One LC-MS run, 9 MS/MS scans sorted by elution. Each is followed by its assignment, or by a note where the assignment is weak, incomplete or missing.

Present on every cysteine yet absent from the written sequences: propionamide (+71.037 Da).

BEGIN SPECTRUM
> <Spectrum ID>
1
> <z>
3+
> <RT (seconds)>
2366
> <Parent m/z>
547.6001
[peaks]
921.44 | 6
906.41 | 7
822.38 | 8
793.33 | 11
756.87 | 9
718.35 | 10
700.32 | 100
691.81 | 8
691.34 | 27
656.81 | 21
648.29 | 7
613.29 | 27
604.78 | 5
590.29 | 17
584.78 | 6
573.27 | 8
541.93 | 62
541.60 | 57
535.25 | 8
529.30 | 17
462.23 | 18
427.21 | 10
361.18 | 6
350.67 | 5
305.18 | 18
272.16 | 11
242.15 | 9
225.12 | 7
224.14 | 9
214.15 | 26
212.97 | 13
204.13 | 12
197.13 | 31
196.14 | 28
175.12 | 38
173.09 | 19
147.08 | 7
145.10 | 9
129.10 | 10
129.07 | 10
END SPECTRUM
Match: QLSSGVSEIQQTADR + a sodium ion in place of a proton (+21.982 Da) (site open) - 90%
Protein's organism: Bos taurus
Ion assignments: 145.10: int TA-CO | 173.09: int TA | 175.12: y1 | 214.15: a2 | 224.14: b2-H2O | 225.12: b2-NH3 | 242.15: b2 | 350.67: y6-H2O++ | 361.18: y3 | 462.23: y4 | 535.25: y9++ | 541.60: p-H2O+++ | 541.93: p-H2O+++ isotope | 584.78: y10++ | 590.29: y5 | 604.78: y11-NH3++ | 613.29: y11++ | 648.29: y12-NH3++ | 656.81: y12++ | 691.81: y13-NH3++ | 700.32: y13++ | 718.35: y6 | 756.87: y14++ | 793.33: b8-NH3 | 906.41: b9-NH3

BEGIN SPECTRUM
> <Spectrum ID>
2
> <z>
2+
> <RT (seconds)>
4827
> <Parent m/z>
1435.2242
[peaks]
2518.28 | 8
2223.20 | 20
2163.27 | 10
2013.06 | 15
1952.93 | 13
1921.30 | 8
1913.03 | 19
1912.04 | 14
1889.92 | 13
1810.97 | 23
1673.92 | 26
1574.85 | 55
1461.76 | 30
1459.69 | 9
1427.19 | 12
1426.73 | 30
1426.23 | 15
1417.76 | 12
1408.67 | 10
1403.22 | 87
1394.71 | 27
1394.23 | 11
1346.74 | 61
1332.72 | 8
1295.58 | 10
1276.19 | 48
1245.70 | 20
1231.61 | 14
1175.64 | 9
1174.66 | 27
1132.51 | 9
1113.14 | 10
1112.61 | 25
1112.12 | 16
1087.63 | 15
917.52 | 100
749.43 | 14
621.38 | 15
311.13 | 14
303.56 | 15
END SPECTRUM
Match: GMEPGSSPLTTHVLDTASGLPAQGLYLR picked at isotope +1 - 99%
Calculated monoisotopic mass: 2867.4487 Da
Share of listed intensity explained: 63%
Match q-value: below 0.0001
Protein's organism: Bos taurus
Ion assignments: 621.38: y5 | 749.43: y6 | 917.52: y8 | 1087.63: y10 | 1112.12: y21++ | 1174.66: y11 | 1245.70: y12 | 1276.19: y25++ | 1346.74: y13 | 1426.23: p-NH3++ | 1426.73: p-NH3++ isotope | 1461.76: y14 | 1574.85: y15 | 1673.92: y16 | 1810.97: y17 | 1912.04: y18 | 1913.03: y18 isotope | 2013.06: y19 | 2223.20: y21

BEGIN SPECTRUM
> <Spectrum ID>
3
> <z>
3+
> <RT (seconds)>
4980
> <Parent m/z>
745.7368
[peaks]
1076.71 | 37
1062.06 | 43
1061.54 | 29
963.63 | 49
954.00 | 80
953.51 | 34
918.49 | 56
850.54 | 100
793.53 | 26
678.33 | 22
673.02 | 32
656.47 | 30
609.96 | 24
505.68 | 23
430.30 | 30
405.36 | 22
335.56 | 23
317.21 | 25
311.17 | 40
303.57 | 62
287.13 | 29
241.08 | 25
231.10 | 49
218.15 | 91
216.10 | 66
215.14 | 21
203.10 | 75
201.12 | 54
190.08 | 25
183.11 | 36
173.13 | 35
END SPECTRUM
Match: ISQAEEEDQ[+0.9840]QLLGHLLLVAK - 45% / ISQAEEEDQQ[+0.9840]LLGHLLLVAK - 35% / ISQAEEEDQQLLGHLLLVAK picked at isotope +1 - 15%
Protein's organism: Bos taurus
Ion assignments, assuming the first: 173.13: a2 | 183.11: b2-H2O | 201.12: b2 | 216.10: int SQ | 218.15: y2 | 311.17: b3-H2O | 317.21: y3 | 430.30: y4 | 656.47: y6 | 793.53: y7 | 850.54: y8 | 918.49: y16++ | 954.00: y17++ | 963.63: y9 | 1061.54: y19++ | 1076.71: y10

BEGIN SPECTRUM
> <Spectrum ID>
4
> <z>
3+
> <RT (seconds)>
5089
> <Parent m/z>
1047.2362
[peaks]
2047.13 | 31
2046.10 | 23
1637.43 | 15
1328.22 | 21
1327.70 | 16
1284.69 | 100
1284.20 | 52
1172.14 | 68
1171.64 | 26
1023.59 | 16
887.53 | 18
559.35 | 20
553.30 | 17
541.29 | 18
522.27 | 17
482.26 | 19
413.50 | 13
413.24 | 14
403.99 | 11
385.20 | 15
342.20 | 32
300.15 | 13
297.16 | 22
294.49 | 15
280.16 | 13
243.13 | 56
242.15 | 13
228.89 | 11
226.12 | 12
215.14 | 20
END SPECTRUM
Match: LEVAASPGAPAQPVAMSLSADKFQVLLADLK picked at isotope +2 - 85%
Calculated monoisotopic mass: 3136.6842 Da
Share of listed intensity explained: 73%
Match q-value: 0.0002
Protein's organism: Bos taurus
Ion assignments: 215.14: a2 | 226.12: int PGA | 242.15: int VAA | 243.13: b2 | 297.16: int PAQ | 300.15: int EVA | 342.20: b3 | 413.24: b4 | 522.27: int PGAPAQ | 553.30: b6-H2O | 559.35: y5 | 1023.59: y19++ | 1171.64: y22++ | 1172.14: y22++ isotope | 1284.20: y25++ | 1284.69: y25++ isotope | 1327.70: y26++ | 2046.10: y19

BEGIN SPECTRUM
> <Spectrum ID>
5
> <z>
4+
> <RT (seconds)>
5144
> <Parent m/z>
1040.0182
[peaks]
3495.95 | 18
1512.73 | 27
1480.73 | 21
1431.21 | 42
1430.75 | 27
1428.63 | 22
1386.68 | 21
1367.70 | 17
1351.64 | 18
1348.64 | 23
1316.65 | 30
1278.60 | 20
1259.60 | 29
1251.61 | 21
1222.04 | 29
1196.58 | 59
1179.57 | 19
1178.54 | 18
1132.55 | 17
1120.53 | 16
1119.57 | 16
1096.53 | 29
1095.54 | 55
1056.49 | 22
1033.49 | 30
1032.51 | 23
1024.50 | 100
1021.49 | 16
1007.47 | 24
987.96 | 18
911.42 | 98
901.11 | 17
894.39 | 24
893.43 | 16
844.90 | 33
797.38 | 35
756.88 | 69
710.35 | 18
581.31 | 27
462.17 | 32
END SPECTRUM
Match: AALPSHVVTM[+15.9949]LDNFPTN[+0.9840]LHPMSQLSAAVTALNSESTFAR picked at isotope +1 - 70% / AALPSHVVTM[+15.9949]LDNFPTNLHPMSQ[+0.9840]LSAAVTALNSESTFAR picked at isotope +1 - 15%
Protein's organism: Bos taurus
Ion assignments, assuming the first: 581.31: y5 | 710.35: y6 | 756.88: b14++ | 797.38: y7 | 894.39: y8-NH3 | 911.42: y8 | 1007.47: y28+++ | 1024.50: y9 | 1032.51: y20-NH3++ | 1095.54: y10 | 1179.57: y11-NH3 | 1196.58: y11 | 1251.61: b23-NH3++ | 1316.65: b24++ | 1348.64: b13-NH3 | 1351.64: b25-NH3++ | 1386.68: b26-H2O++ | 1431.21: b27++ | 1480.73: b28++ | 1512.73: b14

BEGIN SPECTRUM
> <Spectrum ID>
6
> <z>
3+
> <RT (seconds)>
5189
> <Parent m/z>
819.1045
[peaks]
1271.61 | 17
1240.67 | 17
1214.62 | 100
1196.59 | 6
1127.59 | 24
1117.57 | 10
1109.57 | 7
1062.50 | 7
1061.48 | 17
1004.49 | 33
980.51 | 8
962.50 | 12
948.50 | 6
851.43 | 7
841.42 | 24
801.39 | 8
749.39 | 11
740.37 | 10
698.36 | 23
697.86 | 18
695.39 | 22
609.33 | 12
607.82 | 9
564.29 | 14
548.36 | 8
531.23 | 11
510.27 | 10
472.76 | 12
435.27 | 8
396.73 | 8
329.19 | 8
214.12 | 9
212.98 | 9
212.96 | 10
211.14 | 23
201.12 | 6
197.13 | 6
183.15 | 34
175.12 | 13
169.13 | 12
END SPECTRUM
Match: LLHAIM[+15.9949]PSTFIPLYTMVTFSR picked at isotope +1 - 99%
Calculated monoisotopic mass: 2453.2851 Da
Share of listed intensity explained: 69%
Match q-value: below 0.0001
Protein's organism: Bos taurus
Ion assignments: 175.12: y1 | 183.15: int IP-CO | 201.12: int VT | 211.14: int IP | 396.73: b7++ | 435.27: b4 | 510.27: y4 | 548.36: b5 | 564.29: b10++ | 607.82: y10++ | 609.33: y5 | 695.39: b6 | 740.37: y6 | 841.42: y7 | 962.50: b9-H2O | 980.51: b9 | 1004.49: y8 | 1109.57: b10-H2O | 1117.57: y9 | 1127.59: b10 | 1196.59: y10-H2O | 1214.62: y10 | 1240.67: b11

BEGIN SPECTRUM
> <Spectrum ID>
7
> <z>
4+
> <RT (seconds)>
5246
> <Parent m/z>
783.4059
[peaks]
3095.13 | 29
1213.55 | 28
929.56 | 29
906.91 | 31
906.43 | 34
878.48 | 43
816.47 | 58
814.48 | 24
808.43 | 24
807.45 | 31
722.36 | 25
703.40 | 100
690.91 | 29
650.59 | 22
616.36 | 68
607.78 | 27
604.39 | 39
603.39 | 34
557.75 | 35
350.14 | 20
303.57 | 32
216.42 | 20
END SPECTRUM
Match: FPEHTIM[+15.9949]AGNVVTGEMVEELILSGADIIK picked at isotope +1 - 55%
Ion assignments: 557.75: b10++ | 616.36: y6 | 703.40: y7 | 816.47: y8 | 906.43: b17-H2O++ | 906.91: b17-NH3++ | 929.56: y9 | 1213.55: b11

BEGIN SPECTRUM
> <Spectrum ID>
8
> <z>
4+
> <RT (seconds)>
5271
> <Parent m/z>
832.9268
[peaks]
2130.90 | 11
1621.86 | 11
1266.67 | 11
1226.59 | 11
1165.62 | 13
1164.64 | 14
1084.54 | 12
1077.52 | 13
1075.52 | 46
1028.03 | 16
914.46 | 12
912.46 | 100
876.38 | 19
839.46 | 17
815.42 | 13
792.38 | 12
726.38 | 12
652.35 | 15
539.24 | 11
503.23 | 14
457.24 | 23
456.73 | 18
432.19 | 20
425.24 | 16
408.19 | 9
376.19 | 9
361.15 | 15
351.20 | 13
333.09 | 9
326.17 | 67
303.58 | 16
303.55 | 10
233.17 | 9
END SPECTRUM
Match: AAM[+15.9949]AAAQSGTPGPVFVELPLDVLYPYFMVQK picked at isotope +2 - 90%
Calculated monoisotopic mass: 3325.6767 Da
Share of listed intensity explained: 66%
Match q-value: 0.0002
Protein's organism: Bos taurus
Ion assignments: 326.17: int PLD | 351.20: int PGPV | 361.15: b4 | 376.19: int FVE | 408.19: int PYF | 425.24: int PLDV | 432.19: b5 | 456.73: y7++ | 457.24: y7++ isotope | 503.23: b6 | 652.35: y5 | 815.42: y6 | 876.38: b10 | 912.46: y7 | 1075.52: y8 | 1226.59: b14

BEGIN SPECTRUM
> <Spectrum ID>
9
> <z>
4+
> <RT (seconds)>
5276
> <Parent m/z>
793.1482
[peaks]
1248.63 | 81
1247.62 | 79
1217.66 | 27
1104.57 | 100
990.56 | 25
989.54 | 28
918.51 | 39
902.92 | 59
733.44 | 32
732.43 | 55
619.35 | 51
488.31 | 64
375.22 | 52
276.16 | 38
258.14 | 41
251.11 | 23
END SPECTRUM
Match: VPVAEGLEHSDLPDGTGEFLDAWLMLVEK picked at isotope +2 - 90%
Calculated monoisotopic mass: 3166.5533 Da
Share of listed intensity explained: 83%
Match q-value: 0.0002
Protein's organism: Bos taurus
Ion assignments: 258.14: y2-H2O | 276.16: y2 | 375.22: y3 | 488.31: y4 | 619.35: y5 | 732.43: y6 | 918.51: y7 | 989.54: y8 | 1104.57: y9 | 1217.66: y10 | 1247.62: b12 | 1248.63: b12 isotope

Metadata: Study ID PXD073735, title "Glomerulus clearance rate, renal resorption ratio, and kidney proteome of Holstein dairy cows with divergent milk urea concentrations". Sample from Bos taurus. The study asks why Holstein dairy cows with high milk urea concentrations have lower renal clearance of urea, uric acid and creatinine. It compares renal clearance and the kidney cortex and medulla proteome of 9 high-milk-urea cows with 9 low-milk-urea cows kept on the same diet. Experimental condition: strain: German Holstein; material: kidney cortex and medulla; medium: total mixed ration, 15% crude protein. The protease here was trypsin. Instrument for these spectra: Q Exactive HF.